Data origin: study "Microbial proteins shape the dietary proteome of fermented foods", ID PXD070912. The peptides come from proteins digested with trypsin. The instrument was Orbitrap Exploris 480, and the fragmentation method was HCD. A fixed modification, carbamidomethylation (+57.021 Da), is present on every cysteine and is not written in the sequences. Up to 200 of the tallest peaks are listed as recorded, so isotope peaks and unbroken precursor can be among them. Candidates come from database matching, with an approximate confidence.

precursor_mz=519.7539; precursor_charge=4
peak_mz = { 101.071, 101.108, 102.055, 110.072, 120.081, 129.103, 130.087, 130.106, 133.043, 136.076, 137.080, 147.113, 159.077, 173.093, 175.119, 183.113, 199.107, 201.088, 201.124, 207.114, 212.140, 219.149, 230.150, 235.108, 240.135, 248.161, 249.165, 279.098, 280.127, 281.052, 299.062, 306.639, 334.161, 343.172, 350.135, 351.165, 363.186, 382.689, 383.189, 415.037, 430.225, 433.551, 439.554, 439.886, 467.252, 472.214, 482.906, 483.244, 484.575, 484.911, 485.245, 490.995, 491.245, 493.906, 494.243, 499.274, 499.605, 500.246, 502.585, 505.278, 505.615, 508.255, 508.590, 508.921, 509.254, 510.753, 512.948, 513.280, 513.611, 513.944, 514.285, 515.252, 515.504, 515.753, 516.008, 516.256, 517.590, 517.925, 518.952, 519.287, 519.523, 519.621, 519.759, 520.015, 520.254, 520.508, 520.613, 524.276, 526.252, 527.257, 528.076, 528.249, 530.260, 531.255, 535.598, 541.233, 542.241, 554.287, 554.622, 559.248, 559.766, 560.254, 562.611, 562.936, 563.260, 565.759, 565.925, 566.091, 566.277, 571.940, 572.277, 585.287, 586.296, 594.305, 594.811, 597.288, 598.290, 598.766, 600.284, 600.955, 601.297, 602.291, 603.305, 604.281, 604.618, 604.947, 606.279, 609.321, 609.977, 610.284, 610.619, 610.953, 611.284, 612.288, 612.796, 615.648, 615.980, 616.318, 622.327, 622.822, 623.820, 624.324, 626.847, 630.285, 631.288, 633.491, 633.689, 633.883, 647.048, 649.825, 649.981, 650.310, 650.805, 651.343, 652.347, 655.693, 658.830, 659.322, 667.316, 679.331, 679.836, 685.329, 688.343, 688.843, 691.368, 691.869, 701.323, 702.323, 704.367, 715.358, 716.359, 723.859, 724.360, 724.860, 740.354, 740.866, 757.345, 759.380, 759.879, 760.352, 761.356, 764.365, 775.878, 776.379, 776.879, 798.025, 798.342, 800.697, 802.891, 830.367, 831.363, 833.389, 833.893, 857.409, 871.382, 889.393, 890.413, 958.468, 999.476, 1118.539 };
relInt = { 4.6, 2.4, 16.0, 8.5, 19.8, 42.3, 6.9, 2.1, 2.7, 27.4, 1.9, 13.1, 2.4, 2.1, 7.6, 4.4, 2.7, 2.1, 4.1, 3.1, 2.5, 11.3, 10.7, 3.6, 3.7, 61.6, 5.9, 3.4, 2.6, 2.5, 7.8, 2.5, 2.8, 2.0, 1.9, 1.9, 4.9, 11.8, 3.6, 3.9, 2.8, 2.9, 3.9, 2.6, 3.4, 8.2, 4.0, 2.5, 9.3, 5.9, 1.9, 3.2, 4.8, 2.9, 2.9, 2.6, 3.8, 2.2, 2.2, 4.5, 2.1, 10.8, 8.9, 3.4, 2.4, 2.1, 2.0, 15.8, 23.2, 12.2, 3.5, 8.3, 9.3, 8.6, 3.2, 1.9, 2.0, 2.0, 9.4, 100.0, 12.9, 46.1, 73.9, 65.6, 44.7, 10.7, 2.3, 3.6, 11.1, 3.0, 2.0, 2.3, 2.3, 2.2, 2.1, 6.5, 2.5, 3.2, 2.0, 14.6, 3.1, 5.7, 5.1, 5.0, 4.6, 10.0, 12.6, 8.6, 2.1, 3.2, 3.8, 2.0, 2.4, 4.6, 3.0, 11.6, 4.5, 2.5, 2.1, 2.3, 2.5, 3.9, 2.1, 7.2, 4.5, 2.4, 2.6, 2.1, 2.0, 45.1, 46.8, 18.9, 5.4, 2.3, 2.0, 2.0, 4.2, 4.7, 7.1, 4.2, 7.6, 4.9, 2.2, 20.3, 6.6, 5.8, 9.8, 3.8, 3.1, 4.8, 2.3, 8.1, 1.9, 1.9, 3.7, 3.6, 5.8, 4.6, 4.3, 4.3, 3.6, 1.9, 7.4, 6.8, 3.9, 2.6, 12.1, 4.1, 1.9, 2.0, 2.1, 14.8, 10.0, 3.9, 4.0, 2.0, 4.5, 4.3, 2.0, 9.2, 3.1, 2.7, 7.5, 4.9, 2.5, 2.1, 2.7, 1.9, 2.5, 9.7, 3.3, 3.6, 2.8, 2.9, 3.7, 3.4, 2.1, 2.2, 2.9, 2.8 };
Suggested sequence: DRAESAAEKTKEYAYDTK, confident
Neutral mass: 2074.986 Da
Residues the ladder does not order: none
Annotation:
ion	m/z
imm. K	101.108
imm. E	102.055
y1-H2O	129.103
y1-NH3	130.087
y1-H2O isotope	130.106
imm. Y	136.076
imm. Y isotope	137.080
y1	147.113
internal-SA	159.077
y3-H2O++	173.093
internal-AE	201.088
internal-YA-CO	207.114
y2-H2O	230.150
internal-YA	235.108
y2	248.161
y2 isotope	249.165
internal-YD	279.098
b5++	280.127
b6-H2O++	306.639
b3	343.172
internal-AYD	350.135
b7++	351.165
y3	363.186
b12+++	439.554
b12+++ isotope	439.886
b4	472.214
y12+++	482.906
y12+++ isotope	483.244
y17++++	490.995
y17++++ isotope	491.245
b13+++	493.906
b13+++ isotope	494.243
y8-H2O++	500.246
prec-H2O++++	515.252
prec-H2O++++ isotope	515.504
prec-H2O++++ 2nd isotope	515.753
prec-H2O++++ 3rd isotope	516.008
b14+++	517.590
b14+++ isotope	517.925
y4	526.252
y4 isotope	527.257
b10++	530.260
a5	531.255
y14+++	535.598
b5-H2O	541.233
b5-H2O isotope	542.241
b5	559.248
b5 isotope	560.254
b15+++	571.940
b15+++ isotope	572.277
b11++	594.305
b11++ isotope	594.811
y5	597.288
y5 isotope	598.290
y16+++	602.291
b16+++	610.284
b16+++ isotope	610.619
b16+++ 2nd isotope	610.953
b16+++ 3rd isotope	611.284
y10++	623.820
y10++ isotope	624.324
b6	630.285
b6 isotope	631.288
b12-H2O++	649.825
b12-NH3++	650.310
b12++	658.830
y11-H2O++	679.331
y11-H2O++ isotope	679.836
y11++	688.343
y11++ isotope	688.843
b7	701.323
b7 isotope	702.323
y12++	723.859
y12++ isotope	724.360
y12++ 2nd isotope	724.860
b13++	740.354
y13++	759.380
y13++ isotope	759.879
y6	760.352
y6 isotope	761.356
b14++	775.878
b14++ isotope	776.379
b14++ 2nd isotope	776.879
y14++	802.891
b8	830.367
b15++	857.409
y7-H2O	871.382
y7	889.393
b9	958.468
y8-H2O	999.476
y9	1118.539